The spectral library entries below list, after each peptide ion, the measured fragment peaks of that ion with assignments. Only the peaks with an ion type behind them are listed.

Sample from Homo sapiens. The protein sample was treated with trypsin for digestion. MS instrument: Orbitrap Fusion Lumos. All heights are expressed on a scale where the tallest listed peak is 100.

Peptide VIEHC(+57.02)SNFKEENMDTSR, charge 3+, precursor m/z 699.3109
175.119 (I=25) y1
185.165 (I=88) a2
363.198 (I=54) y3
585.581 (I=41) y14^3+
609.265 (I=36) y5
723.310 (I=37) y6
809.334 (I=100) y13^2+
840.372 (I=36) b7
852.350 (I=67) y7
877.861 (I=60) y14^2+
933.384 (I=39) y15-H2O^2+
942.386 (I=90) y15^2+
981.398 (I=91) y8
987.438 (I=57) b8
ID confidence: almost certain, 99%

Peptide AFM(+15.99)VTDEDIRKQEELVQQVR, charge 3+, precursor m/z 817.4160
120.081 (I=18) F immonium
175.119 (I=9) y1
191.119 (I=36) a2
219.114 (I=33) b2
247.111 (I=6) int(M(+15.99)V)
302.150 (I=10) b3-CH4SO
366.149 (I=31) b3
530.305 (I=11) y4
742.459 (I=9) y6
763.446 (I=59) y12^2+
781.365 (I=5) b13-H2O^2+
796.084 (I=15) precursor-CH4SO^3+
820.961 (I=7) y13^2+
885.482 (I=37) y14^2+
942.996 (I=31) y15^2+
943.497 (I=42) y15^2+ iso1
985.010 (I=11) y16-NH3^2+
993.519 (I=100) y16^2+
1034.546 (I=7) y17-NH3^2+
1043.052 (I=67) y17^2+
1084.564 (I=28) y18-CH4SO^2+
1116.570 (I=19) y18^2+
1256.697 (I=6) y10
ID confidence: almost certain, 99%

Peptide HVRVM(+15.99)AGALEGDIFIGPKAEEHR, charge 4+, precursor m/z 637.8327
110.072 (I=21) H immonium
120.081 (I=27) F immonium
175.119 (I=18) y1
209.140 (I=9) a2
226.155 (I=6) int(PK)
237.135 (I=10) b2
312.178 (I=35) y2
320.174 (I=8) b5^2+
355.693 (I=5) b6^2+
384.203 (I=22) b7^2+
415.182 (I=4) int(LEGD)
419.722 (I=39) b8^2+
433.728 (I=15) y7^2+
441.221 (I=5) y3
462.237 (I=33) y8^2+
476.264 (I=19) b9^2+
518.781 (I=19) y9^2+
540.785 (I=17) b10^2+
592.316 (I=20) y10^2+
621.836 (I=20) precursor-CH4SO^4+
622.085 (I=38) precursor-CH4SO^4+ iso1
622.337 (I=26) precursor-CH4SO^4+ iso2
626.810 (I=100) b12^2+
641.300 (I=17) y5
648.857 (I=16) y11^2+
683.352 (I=33) b13^2+
734.882 (I=39) y13^2+
756.887 (I=14) b14^2+
769.395 (I=6) y6
771.402 (I=9) y21^3+
774.437 (I=10) b8-CH4SO
790.402 (I=6) y14-H2O^2+
799.404 (I=32) y14^2+
804.424 (I=16) y22^3+
838.437 (I=17) b8
855.945 (I=9) y15^2+
856.447 (I=13) y15^2+ iso1
866.449 (I=24) y7
891.466 (I=5) y16^2+
919.976 (I=5) y17^2+
923.471 (I=48) y8
1036.556 (I=14) y9
1183.624 (I=6) y10
ID confidence: almost certain, 99%